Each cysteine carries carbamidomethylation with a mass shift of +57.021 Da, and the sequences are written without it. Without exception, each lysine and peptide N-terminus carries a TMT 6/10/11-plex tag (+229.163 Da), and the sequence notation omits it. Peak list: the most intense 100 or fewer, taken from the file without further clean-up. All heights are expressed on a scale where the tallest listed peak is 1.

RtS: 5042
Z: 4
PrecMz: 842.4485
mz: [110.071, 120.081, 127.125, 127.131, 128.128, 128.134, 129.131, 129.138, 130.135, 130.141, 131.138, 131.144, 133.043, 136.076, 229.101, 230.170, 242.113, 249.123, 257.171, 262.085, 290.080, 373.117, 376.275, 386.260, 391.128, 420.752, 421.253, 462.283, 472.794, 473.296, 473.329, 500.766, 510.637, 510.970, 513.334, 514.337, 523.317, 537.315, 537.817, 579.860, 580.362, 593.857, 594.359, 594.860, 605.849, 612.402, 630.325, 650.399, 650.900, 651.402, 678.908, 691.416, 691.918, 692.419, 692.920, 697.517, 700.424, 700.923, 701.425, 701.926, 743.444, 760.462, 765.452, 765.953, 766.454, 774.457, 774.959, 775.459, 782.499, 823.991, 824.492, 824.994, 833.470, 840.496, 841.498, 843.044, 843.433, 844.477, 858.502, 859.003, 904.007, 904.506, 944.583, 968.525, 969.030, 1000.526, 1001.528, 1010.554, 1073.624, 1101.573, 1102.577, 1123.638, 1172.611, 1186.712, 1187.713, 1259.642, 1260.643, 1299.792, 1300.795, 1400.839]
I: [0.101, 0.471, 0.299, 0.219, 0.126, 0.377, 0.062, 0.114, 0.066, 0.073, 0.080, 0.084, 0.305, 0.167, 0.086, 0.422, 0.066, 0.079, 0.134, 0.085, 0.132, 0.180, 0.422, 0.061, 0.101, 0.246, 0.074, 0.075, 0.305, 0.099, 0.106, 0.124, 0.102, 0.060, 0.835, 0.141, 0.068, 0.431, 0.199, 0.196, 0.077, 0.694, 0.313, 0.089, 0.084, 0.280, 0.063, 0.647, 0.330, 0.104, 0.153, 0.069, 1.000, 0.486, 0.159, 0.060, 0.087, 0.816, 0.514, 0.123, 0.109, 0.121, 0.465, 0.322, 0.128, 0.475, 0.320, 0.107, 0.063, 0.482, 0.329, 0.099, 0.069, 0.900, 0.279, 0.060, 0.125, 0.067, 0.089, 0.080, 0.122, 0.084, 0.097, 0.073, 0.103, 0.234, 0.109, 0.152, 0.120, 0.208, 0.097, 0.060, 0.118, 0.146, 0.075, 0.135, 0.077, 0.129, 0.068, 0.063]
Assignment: KIEDELITFVCETASATCPMVHK (0.99)
Formula: C139[13C]12H247N32[15N]3O44S3
Precursor mass error: +0.2 ppm
Matched intensity: 89%
Bond coverage: 18 of 22
Protein's organism: Mus musculus
Measured neutral mass: 3365.765 Da
Ion assignments:
| m/z | ion |
|---|---|
| 110.071 | H immonium |
| 120.081 | F immonium |
| 127.125 | reporter |
| 127.131 | reporter |
| 128.128 | reporter |
| 128.134 | reporter |
| 129.131 | reporter |
| 129.138 | reporter |
| 130.135 | reporter |
| 130.141 | reporter |
| 131.138 | reporter |
| 131.144 | reporter |
| 133.043 | C(cam) immonium |
| 229.101 | int. PM |
| 230.170 | whole tag |
| 249.123 | int. TF |
| 257.171 | y2++ |
| 262.085 | int. TC |
| 290.080 | int. CE |
| 373.117 | int. CET-H2O |
| 376.275 | y1+ |
| 391.128 | int. CET |
| 420.752 | y5++ |
| 421.253 | y5++ isotope |
| 472.794 | b4++ |
| 473.296 | b4++ isotope |
| 500.766 | y6++ |
| 513.334 | y2+ |
| 514.337 | y2+ isotope |
| 537.315 | b5++ |
| 537.817 | b5++ isotope |
| 593.857 | b6++ |
| 594.359 | b6++ isotope |
| 594.860 | b6++ 2nd isotope |
| 612.402 | y3+ |
| 630.325 | y9++ |
| 650.399 | b7++ |
| 650.900 | b7++ isotope |
| 651.402 | b7++ 2nd isotope |
| 691.918 | b8-H2O++ |
| 692.419 | b8-H2O++ isotope |
| 692.920 | b8-H2O++ 2nd isotope |
| 700.923 | b8++ |
| 701.425 | b8++ isotope |
| 701.926 | b8++ 2nd isotope |
| 743.444 | y4+ |
| 765.452 | b9-H2O++ |
| 765.953 | b9-H2O++ isotope |
| 766.454 | b9-H2O++ 2nd isotope |
| 774.457 | b9++ |
| 774.959 | b9++ isotope |
| 775.459 | b9++ 2nd isotope |
| 823.991 | b10++ |
| 824.492 | b10++ isotope |
| 824.994 | b10++ 2nd isotope |
| 840.496 | y5+ |
| 841.498 | y5+ isotope |
| 904.007 | b11++ |
| 904.506 | b11++ isotope |
| 944.583 | b4+ |
| 968.525 | b12++ |
| 969.030 | b12++ isotope |
| 1000.526 | y6+ |
| 1001.528 | y6+ isotope |
| 1073.624 | b5+ |
| 1101.573 | y7+ |
| 1102.577 | y7+ isotope |
| 1172.611 | y8+ |
| 1186.712 | b6+ |
| 1187.713 | b6+ isotope |
| 1259.642 | y9+ |
| 1260.643 | y9+ isotope |
| 1299.792 | b7+ |
| 1300.795 | b7+ isotope |
| 1400.839 | b8+ |

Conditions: Sample: Mus musculus. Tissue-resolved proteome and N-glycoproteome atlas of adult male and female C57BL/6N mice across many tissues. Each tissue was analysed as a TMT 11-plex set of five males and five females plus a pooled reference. Experimental condition: strain: C57BL/6N; sex: male and female mixed in TMT set. Digestion enzyme: trypsin. Acquired on Orbitrap Exploris 240 with HCD.